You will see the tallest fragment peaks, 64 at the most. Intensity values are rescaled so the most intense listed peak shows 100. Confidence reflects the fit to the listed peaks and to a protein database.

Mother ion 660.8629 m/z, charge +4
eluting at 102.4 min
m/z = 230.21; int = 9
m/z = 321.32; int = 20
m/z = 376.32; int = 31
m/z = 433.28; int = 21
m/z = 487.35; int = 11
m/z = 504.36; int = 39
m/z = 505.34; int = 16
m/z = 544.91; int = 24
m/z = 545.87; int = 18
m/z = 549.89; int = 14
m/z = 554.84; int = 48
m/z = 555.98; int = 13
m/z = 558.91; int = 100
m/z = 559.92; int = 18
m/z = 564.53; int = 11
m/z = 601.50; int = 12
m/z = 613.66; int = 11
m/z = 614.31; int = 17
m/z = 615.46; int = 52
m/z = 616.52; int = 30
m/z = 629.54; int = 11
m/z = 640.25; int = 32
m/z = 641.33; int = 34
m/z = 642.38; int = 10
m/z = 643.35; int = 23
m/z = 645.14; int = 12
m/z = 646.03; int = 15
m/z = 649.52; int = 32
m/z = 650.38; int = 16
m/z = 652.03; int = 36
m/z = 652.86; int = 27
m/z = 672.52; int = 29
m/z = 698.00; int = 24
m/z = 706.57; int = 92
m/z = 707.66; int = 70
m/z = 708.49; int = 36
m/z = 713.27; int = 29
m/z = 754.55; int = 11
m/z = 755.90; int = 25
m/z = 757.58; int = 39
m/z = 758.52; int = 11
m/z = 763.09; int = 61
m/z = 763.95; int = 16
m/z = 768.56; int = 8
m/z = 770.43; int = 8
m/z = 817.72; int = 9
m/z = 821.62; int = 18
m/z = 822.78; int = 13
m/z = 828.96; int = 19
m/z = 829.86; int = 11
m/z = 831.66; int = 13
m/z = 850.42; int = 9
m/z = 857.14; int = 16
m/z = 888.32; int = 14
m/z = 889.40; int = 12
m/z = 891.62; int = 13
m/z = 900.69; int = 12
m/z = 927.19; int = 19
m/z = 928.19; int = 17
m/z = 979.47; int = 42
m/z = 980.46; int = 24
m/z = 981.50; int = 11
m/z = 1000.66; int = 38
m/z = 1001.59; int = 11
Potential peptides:
1. (+229.16)-ITTTFGEHLNAVQASAEHQK(+229.16) (99%)
Mods: a TMT 6/10/11-plex tag on the N-terminus and a TMT 6/10/11-plex tag on K20; Chemical formula: C110[13C]8H188N30[15N]2O36; Theoretical neutral mass: 2639.4073 Da; Precursor error: +5.7 ppm; Explained intensity: 51%; Bond coverage: 13 of 19; From protein: Nucleoporin NDC1 (NDC1, Q9BTX1); Residues: 645-664; Observed mass: 2639.422 Da; Order not fixed by the main ion series: I1-G6, A11-V12
Marked peaks:
m/z = 230.21; int = 9; ann = ?
m/z = 321.32; int = 20; ann = y3++
m/z = 376.32; int = 31; ann = y1
m/z = 433.28; int = 21; ann = ?
m/z = 487.35; int = 11; ann = ?
m/z = 504.36; int = 39; ann = y2
m/z = 505.34; int = 16; ann = y2 13C
m/z = 544.91; int = 24; ann = ?
m/z = 545.87; int = 18; ann = ?
m/z = 549.89; int = 14; ann = ?
m/z = 554.84; int = 48; ann = y13+++
m/z = 555.98; int = 13; ann = ?
m/z = 558.91; int = 100; ann = b8++
m/z = 559.92; int = 18; ann = ?
m/z = 564.53; int = 11; ann = ?
m/z = 601.50; int = 12; ann = ?
m/z = 613.66; int = 11; ann = ?
m/z = 614.31; int = 17; ann = ?
m/z = 615.46; int = 52; ann = b9++
m/z = 616.52; int = 30; ann = ?
m/z = 629.54; int = 11; ann = ?
m/z = 640.25; int = 32; ann = ?
m/z = 641.33; int = 34; ann = y3
m/z = 642.38; int = 10; ann = y3 13C
m/z = 643.35; int = 23; ann = ?
m/z = 645.14; int = 12; ann = ?
m/z = 646.03; int = 15; ann = ?
m/z = 649.52; int = 32; ann = y10++
m/z = 650.38; int = 16; ann = ?
m/z = 652.03; int = 36; ann = ?
m/z = 652.86; int = 27; ann = ?
m/z = 672.52; int = 29; ann = b10++
m/z = 698.00; int = 24; ann = ?
m/z = 706.57; int = 92; ann = y11++
m/z = 707.66; int = 70; ann = ?
m/z = 708.49; int = 36; ann = ?
m/z = 713.27; int = 29; ann = ?
m/z = 754.55; int = 11; ann = ?
m/z = 755.90; int = 25; ann = ?
m/z = 757.58; int = 39; ann = b12++
m/z = 758.52; int = 11; ann = ?
m/z = 763.09; int = 61; ann = y12++
m/z = 763.95; int = 16; ann = ?
m/z = 768.56; int = 8; ann = ?
m/z = 770.43; int = 8; ann = y4
m/z = 817.72; int = 9; ann = ?
m/z = 821.62; int = 18; ann = b13++
m/z = 822.78; int = 13; ann = ?
m/z = 828.96; int = 19; ann = ?
m/z = 829.86; int = 11; ann = ?
m/z = 831.66; int = 13; ann = y13++
m/z = 850.42; int = 9; ann = b6
m/z = 857.14; int = 16; ann = b14++
m/z = 888.32; int = 14; ann = ?
m/z = 889.40; int = 12; ann = ?
m/z = 891.62; int = 13; ann = ?
m/z = 900.69; int = 12; ann = b15++
m/z = 927.19; int = 19; ann = ?
m/z = 928.19; int = 17; ann = ?
m/z = 979.47; int = 42; ann = b7
m/z = 980.46; int = 24; ann = b7 13C
m/z = 981.50; int = 11; ann = ?
m/z = 1000.66; int = 38; ann = b17++
m/z = 1001.59; int = 11; ann = ?

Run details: The sample comes from Homo sapiens. Sample details: strain: OCI-AML3; material: cells. Protease for the digest: trypsin. Fragmentation: CID. MS2 resolution: low (0.5 m/z tolerance).